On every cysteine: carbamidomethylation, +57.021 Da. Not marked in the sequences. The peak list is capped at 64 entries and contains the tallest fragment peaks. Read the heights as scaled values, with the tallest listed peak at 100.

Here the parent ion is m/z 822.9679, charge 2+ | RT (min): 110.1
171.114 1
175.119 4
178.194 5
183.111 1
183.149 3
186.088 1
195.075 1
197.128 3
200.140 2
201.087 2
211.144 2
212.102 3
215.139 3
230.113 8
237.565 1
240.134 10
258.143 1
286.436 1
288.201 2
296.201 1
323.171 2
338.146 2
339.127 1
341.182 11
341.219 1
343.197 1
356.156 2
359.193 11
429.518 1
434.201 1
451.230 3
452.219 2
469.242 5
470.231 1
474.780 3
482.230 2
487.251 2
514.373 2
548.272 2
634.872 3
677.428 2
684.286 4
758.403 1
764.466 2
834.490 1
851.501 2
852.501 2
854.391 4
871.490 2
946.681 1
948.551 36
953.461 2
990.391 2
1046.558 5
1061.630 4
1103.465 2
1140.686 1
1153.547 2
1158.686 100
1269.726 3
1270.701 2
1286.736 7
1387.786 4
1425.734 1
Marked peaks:
mz,ion
175.119,y1
183.149,int. PL-CO
197.128,int. IT-H2O
211.144,int. PL
212.102,int. TQ-H2O
215.139,int. IT
230.113,int. TQ
240.134,b3-H2O
258.143,b3
288.201,y2
341.182,b4-H2O
343.197,int. ITQ
359.193,b4
469.242,b5-H2O
470.231,b5-NH3
474.780,y8 2+
487.251,b5
514.373,y4
548.272,int. PSSYL
634.872,y11-H2O 2+
677.428,y5
764.466,y6
851.501,y7
852.501,y7 13C
948.551,y8
1061.630,y9
1140.686,y10-H2O
1158.686,y10
1269.726,y11-NH3
1286.736,y11
1387.786,y12
Candidate: GSITQPLPSSYLIIR
Probability correct: 99%
Mods: none | Calculated mass: 1643.9247 Da | Share of listed intensity explained: 79% | Backbone bonds with an ion: 11 of 14 | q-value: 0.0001 | From protein: Oxysterol-binding protein-related protein 8 (OSBPL8, Q9BZF1) | Location: 232-246 | Protein's organism: Homo sapiens

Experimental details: organism=Homo sapiens. Recorded for this sample: material: retinal pigment epithelium, organelle-enriched fraction; clinical group: early AMD (Minnesota Grading System stage 2). Proteolysis: trypsin. MS used: Orbitrap Fusion Lumos.